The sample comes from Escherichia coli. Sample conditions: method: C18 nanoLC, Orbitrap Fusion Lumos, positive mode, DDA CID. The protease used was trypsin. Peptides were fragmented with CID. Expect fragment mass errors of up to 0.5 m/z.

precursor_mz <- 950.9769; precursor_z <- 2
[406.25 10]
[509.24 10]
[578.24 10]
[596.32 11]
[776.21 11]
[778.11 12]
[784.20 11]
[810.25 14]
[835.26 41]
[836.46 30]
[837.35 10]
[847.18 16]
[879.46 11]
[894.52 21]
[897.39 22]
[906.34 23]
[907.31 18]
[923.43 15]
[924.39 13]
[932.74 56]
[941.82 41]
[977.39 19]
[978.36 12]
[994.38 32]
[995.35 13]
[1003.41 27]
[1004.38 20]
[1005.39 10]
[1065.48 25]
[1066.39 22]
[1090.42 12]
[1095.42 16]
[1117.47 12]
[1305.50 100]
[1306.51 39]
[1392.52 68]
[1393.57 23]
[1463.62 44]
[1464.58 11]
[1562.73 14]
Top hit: unidentified
Precursor neutral mass: 1899.939 Da